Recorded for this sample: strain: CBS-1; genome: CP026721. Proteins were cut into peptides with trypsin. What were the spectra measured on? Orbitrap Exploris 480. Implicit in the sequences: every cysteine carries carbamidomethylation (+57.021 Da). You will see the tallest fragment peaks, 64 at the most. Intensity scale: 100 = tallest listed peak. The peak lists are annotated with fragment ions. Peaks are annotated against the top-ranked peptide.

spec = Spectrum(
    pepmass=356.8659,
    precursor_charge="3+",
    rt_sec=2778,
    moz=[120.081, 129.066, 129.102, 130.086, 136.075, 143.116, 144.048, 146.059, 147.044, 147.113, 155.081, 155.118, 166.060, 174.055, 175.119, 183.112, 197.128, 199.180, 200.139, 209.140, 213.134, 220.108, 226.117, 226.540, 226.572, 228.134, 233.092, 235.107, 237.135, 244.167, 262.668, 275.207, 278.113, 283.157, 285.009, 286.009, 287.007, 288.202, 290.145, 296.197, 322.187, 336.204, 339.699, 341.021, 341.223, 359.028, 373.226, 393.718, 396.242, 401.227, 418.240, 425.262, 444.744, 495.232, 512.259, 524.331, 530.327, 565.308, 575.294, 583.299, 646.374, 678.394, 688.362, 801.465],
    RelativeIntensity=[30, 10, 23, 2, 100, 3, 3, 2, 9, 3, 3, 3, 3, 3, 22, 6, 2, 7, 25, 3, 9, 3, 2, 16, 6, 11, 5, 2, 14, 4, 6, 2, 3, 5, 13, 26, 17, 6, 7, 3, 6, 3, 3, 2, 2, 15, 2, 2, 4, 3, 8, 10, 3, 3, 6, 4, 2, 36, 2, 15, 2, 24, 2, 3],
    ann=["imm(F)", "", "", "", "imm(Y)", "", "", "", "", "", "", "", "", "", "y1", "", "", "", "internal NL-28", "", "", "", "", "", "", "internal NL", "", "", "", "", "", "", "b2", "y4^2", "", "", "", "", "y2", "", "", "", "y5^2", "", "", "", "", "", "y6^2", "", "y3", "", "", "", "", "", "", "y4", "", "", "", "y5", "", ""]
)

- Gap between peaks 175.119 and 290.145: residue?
  Observed difference: 115.026. Matching residue: aspartate (D). Residue mass: 115.027.

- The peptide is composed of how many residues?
  Number of residues: 8.

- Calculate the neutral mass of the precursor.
  A neutral mass of 1067.576 Da follows from (m/z − 1.00728) × 3.

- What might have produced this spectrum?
  YNLIFKDR [secure, 99%]

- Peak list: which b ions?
  b2.